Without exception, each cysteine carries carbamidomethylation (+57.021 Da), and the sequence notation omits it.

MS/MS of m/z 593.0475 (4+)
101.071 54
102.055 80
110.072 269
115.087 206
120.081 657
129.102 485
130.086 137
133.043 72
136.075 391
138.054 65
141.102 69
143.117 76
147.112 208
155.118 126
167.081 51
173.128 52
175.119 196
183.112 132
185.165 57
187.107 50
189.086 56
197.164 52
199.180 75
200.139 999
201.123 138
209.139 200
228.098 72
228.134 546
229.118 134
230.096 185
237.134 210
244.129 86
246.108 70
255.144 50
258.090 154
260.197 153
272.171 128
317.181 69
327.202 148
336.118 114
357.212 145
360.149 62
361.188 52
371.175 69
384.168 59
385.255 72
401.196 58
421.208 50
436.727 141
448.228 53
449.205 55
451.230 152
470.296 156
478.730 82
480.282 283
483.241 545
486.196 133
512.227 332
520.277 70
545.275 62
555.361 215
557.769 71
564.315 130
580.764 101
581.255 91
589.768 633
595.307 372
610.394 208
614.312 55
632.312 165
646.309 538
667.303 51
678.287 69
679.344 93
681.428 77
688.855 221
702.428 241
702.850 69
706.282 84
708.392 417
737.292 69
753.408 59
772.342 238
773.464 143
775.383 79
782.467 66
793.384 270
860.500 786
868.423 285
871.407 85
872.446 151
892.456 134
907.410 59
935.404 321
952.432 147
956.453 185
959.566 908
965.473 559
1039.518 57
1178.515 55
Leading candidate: HVM(+15.99)QPYYKDILPCLDGYLK, confident, 99%
Mods: oxidation on M3 | Molecular formula: C109H165N25O30S2 | Precursor error: +0.6 ppm | Share of listed intensity explained: 44% | Source protein: DNA-dependent protein kinase catalytic subunit (PRKDC, P78527) | Protein's organism: Homo sapiens | Measured neutral mass: 2368.161 Da | Order not shown by the fragments: H1-V2, P5-Y6, K8-D9, G16-Y17
Marked peaks: [(101.071, "Imm-Q"), (110.072, "Imm-H"), (129.102, "y1-H2O"), (130.086, "y1-NH3"), (133.043, "Imm-C(cam)"), (136.075, "Imm-Y"), (147.112, "y1"), (209.139, "a2"), (237.134, "b2"), (260.197, "y2"), (336.118, "DGY internal"), (357.212, "KDI internal"), (371.175, "LPC internal"), (384.168, "b3"), (448.228, "b4-CH4SO"), (449.205, "LDGY internal"), (470.296, "KDIL internal"), (480.282, "y4"), (483.241, "y8^2"), (512.227, "b4"), (520.277, "YKDI internal"), (580.764, "b9-H2O^2"), (581.255, "b9-NH3^2"), (589.768, "b9^2"), (595.307, "y5"), (646.309, "b10^2"), (667.303, "PYYKD internal"), (702.850, "b11^2"), (706.282, "PCLDGY internal"), (708.392, "y6"), (772.342, "b6"), (868.423, "y7"), (871.407, "b7-CH4SO"), (907.410, "a7"), (935.404, "b7"), (965.473, "y8")]

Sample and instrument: The sample is from Homo sapiens. Conditions of this sample: material: cell line; strain: OVCA433. The proteins were cleaved with trypsin. Acquired with HCD fragmentation.